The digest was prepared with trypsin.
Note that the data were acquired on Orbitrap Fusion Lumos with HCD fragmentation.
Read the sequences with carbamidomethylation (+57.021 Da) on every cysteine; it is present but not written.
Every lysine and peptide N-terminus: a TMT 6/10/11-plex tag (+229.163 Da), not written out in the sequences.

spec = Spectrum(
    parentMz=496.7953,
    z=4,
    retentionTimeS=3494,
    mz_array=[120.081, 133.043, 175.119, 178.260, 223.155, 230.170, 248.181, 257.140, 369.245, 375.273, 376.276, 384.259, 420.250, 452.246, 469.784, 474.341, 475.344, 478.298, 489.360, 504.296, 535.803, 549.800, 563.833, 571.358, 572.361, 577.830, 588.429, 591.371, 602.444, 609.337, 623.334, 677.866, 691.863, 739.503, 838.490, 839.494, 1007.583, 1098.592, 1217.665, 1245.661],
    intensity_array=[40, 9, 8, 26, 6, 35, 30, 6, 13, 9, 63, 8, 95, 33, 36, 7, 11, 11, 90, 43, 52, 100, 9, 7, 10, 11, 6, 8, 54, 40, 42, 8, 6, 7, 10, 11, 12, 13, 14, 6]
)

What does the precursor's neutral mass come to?
1983.152 Da; that is (m/z − 1.00728) times 4.

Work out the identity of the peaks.
| m/z | ion |
|---|---|
| 376.276 | y1 +K |
| 489.360 | y2 +L |
| 602.444 | y3 +L |
| 739.503 | y4 +H |
| 839.494 | b5 |
| 420.250 | b5^2 |
| 469.784 | b6^2 +V |
| 1098.592 | b7 +C |
| 549.800 | b7^2 |
| 1245.661 | b8 +F |
| 623.334 | b8^2 |
| 691.863 | b9^2 +H |
| 1217.665 | a8 |
| 120.081 | imm F |
| 133.043 | imm C(cam) |
| 230.170 | cleaved tag |

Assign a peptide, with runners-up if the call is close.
{"RPLQDVCFHLLK": "99%"}